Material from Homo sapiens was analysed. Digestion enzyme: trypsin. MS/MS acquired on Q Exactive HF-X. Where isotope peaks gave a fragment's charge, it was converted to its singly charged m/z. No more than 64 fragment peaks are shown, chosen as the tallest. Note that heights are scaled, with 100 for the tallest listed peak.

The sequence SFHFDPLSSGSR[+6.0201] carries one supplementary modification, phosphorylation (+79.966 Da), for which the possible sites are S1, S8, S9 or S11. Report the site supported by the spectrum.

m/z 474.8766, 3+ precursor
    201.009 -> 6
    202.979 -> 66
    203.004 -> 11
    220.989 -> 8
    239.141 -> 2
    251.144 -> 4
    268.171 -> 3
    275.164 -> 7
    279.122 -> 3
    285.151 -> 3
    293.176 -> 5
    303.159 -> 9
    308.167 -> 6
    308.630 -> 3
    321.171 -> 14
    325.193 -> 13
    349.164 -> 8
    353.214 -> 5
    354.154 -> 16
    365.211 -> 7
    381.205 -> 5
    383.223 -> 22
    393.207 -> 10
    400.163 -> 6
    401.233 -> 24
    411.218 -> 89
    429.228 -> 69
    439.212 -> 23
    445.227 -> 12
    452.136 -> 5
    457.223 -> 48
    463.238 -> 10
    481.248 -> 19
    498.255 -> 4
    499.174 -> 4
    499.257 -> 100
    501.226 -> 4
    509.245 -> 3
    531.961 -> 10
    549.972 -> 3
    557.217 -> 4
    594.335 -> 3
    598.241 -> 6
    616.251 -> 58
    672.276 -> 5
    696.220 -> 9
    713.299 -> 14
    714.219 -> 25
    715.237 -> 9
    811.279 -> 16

So it is S1: S[+79.9663]FHFDPLSSGSR[+6.0201]. The fragment evidence, b3 at 452.136, y5 at 499.257 and b6 at 811.279, agrees with S1 but not with S8. Modification at S1 explains b3 at 452.136, y5 at 499.257 and b6 at 811.279; modification at S9 does not. Evidence: y3 at 325.193, y5 at 499.257 and b6 at 811.279. Fits S1. Does not fit S11.

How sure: high, 99%
Ion assignments: 499.257 y5, 616.251 b5-H3PO4, 481.248 y5-H2O, 811.279 b6, 354.154 b3-H3PO4, 713.299 b6-H3PO4, 325.193 y3, 696.220 b5-H2O, 400.163 HFD internal, 308.167 y3-NH3, 452.136 b3, 251.144 y2-NH3, 501.226 b4-H3PO4, 308.630 b5-H3PO4 2+, 268.171 y2, 594.335 y6-H2O